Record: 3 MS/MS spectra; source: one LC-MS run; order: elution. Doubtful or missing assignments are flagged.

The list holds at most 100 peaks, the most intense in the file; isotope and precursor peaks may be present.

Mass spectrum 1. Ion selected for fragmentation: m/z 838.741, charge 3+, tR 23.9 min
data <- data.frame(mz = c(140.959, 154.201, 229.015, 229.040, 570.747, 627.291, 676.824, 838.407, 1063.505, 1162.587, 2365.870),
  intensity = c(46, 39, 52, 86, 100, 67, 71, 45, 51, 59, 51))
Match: TKDEHAQSNEIVVNDSGSDNVKK
Posterior probability: 0.60
Matched peaks:
b10^2	570.747
b12^2	676.824
b11^2	627.291
y11	1162.587
y10	1063.505

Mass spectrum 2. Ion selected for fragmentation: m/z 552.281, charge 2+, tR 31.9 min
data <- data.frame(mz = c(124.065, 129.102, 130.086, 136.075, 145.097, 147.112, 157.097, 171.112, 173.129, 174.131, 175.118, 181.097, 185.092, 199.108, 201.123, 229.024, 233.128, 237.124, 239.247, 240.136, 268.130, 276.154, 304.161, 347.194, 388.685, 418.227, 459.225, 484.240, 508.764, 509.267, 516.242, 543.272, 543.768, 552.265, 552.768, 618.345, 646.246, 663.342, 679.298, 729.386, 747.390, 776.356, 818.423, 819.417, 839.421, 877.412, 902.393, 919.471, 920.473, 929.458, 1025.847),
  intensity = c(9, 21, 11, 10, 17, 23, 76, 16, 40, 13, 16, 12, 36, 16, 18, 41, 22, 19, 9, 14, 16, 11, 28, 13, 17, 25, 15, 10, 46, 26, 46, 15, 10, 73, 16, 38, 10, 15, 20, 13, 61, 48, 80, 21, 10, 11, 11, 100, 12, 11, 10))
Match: SPTAESLAAEK
Posterior probability: 0.99
PTMs: none
Elemental formula: C46H78N12O19
Monoisotopic mass: 1102.5506 Da
Matched peaks:
y9	919.471
y8	818.423
a2	157.097
y7	747.390
y10^2	508.764
internal-SL-CO	173.129
y6	618.345
b2	185.092
y10^2 M+1	509.267
y4	418.227
y1	147.112
y1-H2O	129.102
internal-SL	201.123
internal-PT	199.108
b3-H2O	268.130
internal-PT-CO	171.112
precursor-H2O^2	543.272
y7-H2O	729.386
internal-SL-CO M+1	174.131
y3	347.194
y9 M+1	920.473
internal-PT-H2O	181.097
y1-NH3	130.086
y2	276.154

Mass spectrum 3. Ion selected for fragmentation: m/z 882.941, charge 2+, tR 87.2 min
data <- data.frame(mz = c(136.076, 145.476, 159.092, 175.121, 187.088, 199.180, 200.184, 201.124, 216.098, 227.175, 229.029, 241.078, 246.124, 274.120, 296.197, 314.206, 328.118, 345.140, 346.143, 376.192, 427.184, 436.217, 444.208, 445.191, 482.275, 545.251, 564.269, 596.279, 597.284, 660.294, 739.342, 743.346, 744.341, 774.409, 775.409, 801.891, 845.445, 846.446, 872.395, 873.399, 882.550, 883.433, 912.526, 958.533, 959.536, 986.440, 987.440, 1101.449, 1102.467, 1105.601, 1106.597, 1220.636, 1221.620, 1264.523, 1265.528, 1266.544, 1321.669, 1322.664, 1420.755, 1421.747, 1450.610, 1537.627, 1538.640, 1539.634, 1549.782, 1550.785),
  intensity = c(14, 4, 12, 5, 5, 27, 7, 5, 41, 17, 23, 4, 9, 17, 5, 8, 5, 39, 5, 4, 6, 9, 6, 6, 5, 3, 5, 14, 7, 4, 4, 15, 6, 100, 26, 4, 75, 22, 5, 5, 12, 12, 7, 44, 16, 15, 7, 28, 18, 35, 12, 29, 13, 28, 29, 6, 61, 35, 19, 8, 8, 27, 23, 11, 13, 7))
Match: SQEVTDFLAPLQSSSR
Posterior probability: 0.99
PTMs: none
Elemental formula: C75H121N21O28
Monoisotopic mass: 1763.8690 Da
Matched peaks:
y7	774.409
y8	845.445
y12	1321.669
y9	958.533
b2	216.098
b3	345.140
y12 M+1	1322.664
y10	1105.601
y11	1220.636
y7 M+1	775.409
y8 M+1	846.446
y13	1420.755
y9 M+1	959.536
y14	1549.782
y10 M+1	1106.597
y4	436.217
y13 M+1	1421.747
y14 M+1	1550.785
b4	444.208
b4-NH3	427.184
internal-EVTD	445.191
y1	175.121
b3 M+1	346.143
y5	564.269
internal-VT	201.124
b3-NH3	328.118
b6	660.294
b5	545.251
Likely also present: LISWYDNEFGYSNR, 2+, precursor 882.40. Ions: b2 227.175, b3 314.206, y3 376.192, y5 596.279, y6 743.346, y10 1264.523, y11 1450.610, y12 1537.627

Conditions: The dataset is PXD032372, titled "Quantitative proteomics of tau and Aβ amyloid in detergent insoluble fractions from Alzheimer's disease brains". This sample is of Homo sapiens origin. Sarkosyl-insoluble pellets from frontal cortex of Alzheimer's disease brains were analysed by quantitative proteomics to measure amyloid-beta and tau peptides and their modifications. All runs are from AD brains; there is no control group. Proteolysis was carried out with trypsin. Acquisition: HCD on Orbitrap Eclipse.